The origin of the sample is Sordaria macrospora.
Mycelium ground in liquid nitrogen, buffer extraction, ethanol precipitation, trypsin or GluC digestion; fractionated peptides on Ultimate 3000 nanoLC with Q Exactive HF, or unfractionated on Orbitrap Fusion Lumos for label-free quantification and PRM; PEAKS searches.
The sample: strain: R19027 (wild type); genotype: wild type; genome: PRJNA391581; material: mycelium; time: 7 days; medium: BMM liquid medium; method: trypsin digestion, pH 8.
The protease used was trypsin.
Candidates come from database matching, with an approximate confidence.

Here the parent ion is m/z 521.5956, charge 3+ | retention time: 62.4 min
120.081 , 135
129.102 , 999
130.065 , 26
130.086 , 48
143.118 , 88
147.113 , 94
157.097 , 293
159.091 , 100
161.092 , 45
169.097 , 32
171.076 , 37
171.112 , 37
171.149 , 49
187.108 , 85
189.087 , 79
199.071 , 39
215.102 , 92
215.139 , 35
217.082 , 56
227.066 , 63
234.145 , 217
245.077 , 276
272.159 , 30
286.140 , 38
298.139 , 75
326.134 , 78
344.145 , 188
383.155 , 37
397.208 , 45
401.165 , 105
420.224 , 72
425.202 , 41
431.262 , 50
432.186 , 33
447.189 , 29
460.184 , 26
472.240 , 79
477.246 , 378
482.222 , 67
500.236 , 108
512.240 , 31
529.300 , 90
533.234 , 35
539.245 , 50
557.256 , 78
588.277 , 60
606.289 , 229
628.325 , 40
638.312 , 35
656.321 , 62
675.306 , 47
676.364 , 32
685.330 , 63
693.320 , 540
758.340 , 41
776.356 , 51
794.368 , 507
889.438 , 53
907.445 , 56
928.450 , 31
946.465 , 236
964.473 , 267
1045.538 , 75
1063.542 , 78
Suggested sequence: GVEDVVGLTSEGWSK
Confidence: 0.99
Formula: C68H107N17O25 | Calculated monoisotopic mass: 1561.7624 Da | Error: +1.6 ppm | Matched intensity: 86% | Bonds covered: 13 of 14 | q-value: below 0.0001 | Protein's organism: Sordaria macrospora | Precursor neutral mass: 1561.765 Da
Peak annotations: 129.102 is a2, 130.086 is y1-NH3, 143.118 is int(GL-CO), 147.113 is y1, 157.097 is b2, 159.091 is Imm-W, 161.092 is int(TS-CO), 171.076 is int(TS-H2O), 171.112 is int(GL), 187.108 is int(DV-CO), 189.087 is int(TS), 199.071 is int(SE-H2O), 215.102 is int(DV), 215.139 is int(LT), 217.082 is int(SE), 227.066 is int(ED-H2O), 234.145 is y2, 245.077 is int(ED), 272.159 is int(GLT), 286.140 is b3, 326.134 is int(VED-H2O), 344.145 is int(VED), 383.155 is b4-H2O, 401.165 is b4, 420.224 is y3, 460.184 is int(SEGW), 472.240 is a5, 477.246 is y4, 482.222 is b5-H2O, 500.236 is b5, 588.277 is y5-H2O, 606.289 is y5, 638.312 is b7-H2O, 656.321 is b7, 675.306 is y6-H2O, 693.320 is y6, 776.356 is y7-H2O, 794.368 is y7, 889.438 is y8-H2O, 907.445 is y8, 946.465 is y9-H2O, 964.473 is y9, 1045.538 is y10-H2O, 1063.542 is y10